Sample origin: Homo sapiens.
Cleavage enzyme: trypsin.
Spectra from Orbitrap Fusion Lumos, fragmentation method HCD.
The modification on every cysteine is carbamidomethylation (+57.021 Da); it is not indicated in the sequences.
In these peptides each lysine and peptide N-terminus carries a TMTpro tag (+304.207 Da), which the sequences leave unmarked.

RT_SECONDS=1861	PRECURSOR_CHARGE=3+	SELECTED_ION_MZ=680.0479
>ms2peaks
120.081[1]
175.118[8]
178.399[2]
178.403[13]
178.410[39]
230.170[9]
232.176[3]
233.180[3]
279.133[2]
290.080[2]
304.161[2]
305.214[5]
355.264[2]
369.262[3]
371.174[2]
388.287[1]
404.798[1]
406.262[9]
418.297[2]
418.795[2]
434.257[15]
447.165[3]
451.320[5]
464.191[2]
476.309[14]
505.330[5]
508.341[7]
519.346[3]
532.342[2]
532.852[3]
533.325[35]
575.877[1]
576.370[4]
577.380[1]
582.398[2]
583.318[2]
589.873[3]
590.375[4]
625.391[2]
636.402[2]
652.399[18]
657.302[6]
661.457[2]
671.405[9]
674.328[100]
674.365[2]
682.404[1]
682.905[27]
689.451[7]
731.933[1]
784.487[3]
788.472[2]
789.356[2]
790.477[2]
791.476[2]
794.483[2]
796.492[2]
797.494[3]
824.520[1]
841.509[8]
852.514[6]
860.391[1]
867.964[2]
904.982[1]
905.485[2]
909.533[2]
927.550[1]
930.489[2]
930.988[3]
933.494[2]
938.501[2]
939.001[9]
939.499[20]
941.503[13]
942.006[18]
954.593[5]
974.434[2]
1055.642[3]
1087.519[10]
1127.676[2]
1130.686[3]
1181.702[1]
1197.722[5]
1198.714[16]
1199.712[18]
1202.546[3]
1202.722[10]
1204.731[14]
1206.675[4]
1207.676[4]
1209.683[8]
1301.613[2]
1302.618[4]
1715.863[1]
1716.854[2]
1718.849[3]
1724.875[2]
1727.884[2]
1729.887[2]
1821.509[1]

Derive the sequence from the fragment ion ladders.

The precursor at m/z 680.0479 with charge 3+ has a neutral mass of 2037.122 Da.

The y series is read from the C-terminus and starts from water plus a proton (19.018):
y1 175.118: +156.100 = R
y2 304.161: +129.043 = E
y3 464.191: +160.030 = C(+57.02)
y5 674.328: +210.137 = a gap consistent with L/I + P
y6 789.356: +115.028 = D
y7 860.391: +71.035 = A
y8 974.434: +114.043 = N
y9 1087.519: +113.085 = L/I
y10 1202.546: +115.027 = D
y11 1301.613: +99.067 = V
Step from the final y ion to the whole peptide (MH+): 736.52 = K(+304.21) with the terminal +304.21

Result: KVDLNAD(210.137 Da)CER, incomplete where a mass is shown. L = Leu or Ile.

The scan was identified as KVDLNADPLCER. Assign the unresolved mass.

210.137 = PL (calculated 210.137)
Whole peptide: calculated 2037.117 Da, measured 2037.122.

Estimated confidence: 99%
Ion assignments:
175.118: y1
304.161: y2
305.214: tag ion
369.262: b1++
371.174: int. PLC
418.795: b2++
447.165: y3-NH3
464.191: y3
476.309: b3++
532.852: b4++
589.873: b5++
590.375: b5++ iso1
625.391: b6++
657.302: y5-NH3
674.328: y5
674.365: precursor-NH3+++
682.905: b7++
789.356: y6
860.391: y7
974.434: y8
1087.519: y9
1202.546: y10
1301.613: y11